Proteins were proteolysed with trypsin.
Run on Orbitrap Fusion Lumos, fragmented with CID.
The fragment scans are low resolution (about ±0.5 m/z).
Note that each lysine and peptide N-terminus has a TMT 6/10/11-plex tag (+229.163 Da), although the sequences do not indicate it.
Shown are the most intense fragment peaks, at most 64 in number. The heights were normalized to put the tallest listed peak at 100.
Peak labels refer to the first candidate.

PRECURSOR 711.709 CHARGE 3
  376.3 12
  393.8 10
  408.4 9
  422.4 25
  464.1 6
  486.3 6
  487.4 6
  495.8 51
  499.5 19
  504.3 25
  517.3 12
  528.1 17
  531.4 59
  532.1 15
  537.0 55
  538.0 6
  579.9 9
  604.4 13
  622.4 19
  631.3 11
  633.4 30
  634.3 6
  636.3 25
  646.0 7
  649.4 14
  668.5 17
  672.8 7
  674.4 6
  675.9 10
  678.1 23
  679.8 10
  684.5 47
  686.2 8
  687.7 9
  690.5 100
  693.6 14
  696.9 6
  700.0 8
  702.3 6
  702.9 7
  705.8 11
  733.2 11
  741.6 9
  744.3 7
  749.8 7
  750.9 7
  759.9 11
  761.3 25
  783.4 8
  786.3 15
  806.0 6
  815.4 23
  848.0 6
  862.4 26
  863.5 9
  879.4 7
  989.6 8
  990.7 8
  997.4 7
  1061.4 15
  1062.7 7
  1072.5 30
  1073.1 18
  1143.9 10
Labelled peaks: y1 +K = 376.3 | y2 +Q = 504.3 | y3 +E = 633.4 | y4 +Q = 761.3 | y5 +T = 862.4 | y7 +PL = 1072.5 | y7++ = 537.0 | y9++ +M[+15.9949]A = 646.0 | y10++ +G = 674.4 | b3 +YQQ = 649.4 | b4 +H = 786.3 | b4++ = 393.8 | b5++ +G = 422.4 | b7 +M[+15.9949]A = 1061.4 | b7++ = 531.4 | b8++ +P = 579.9 | b9++ +L = 636.3 | b11++ +TQ = 750.9 | b12++ +E = 815.4 | b13++ +Q = 879.4 | y2-H2O = 486.3 | y4-NH3 = 744.3 | b3-H2O = 631.3 | b6++ or y11+++ = 495.8 | precursor-H2O+++ = 705.8 | y3 isotope = 634.3 | y5 isotope = 863.5
Peptide call: YQQHGM[+15.9949]APLTQEQK, 99%
Bonds covered: 10 of 13; Precursor neutral mass: 2132.105 Da; Order taken from the database: Y1-Q3, M6-A7